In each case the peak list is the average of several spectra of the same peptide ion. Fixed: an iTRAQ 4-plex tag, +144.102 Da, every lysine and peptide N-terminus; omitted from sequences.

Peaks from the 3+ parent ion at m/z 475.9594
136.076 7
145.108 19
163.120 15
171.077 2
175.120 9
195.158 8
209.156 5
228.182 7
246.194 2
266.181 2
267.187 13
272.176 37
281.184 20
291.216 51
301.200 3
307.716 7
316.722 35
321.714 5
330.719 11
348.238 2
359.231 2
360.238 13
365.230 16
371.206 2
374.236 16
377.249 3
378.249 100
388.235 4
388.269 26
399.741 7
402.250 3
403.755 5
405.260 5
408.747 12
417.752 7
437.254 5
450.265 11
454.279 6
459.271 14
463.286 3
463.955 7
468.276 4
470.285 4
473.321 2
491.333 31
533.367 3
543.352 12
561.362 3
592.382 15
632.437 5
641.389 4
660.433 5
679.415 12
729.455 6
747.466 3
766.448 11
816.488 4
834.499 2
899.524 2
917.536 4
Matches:
  KGSVSSTISK - 0.99
PTMs: only the fixed ones
Elemental formula: C53[13C]9H112N15[15N]3O19
Backbone bonds with an ion: 8 of 9
Peak labels:
  145.108 intact tag
  209.156 b1^2
  281.184 b3^2
  291.216 y1
  321.714 b4-H2O^2
  330.719 b4^2
  360.238 y2-H2O
  365.230 b5-H2O^2
  374.236 b5^2
  378.249 y2
  408.747 b6-H2O^2
  417.752 b6^2
  459.271 b7-H2O^2
  468.276 b7^2
  470.285 precursor-NH3^3
  473.321 y3-H2O
  491.333 y3
  533.367 a3
  543.352 b3-H2O
  561.362 b3
  592.382 y4
  632.437 a4
  660.433 b4
  679.415 y5
  729.455 b5-H2O
  747.466 b5
  766.448 y6
  816.488 b6-H2O
  834.499 b6
  917.536 b7-H2O

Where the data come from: organism=Plasmodium falciparum. Fragmentation | HCD.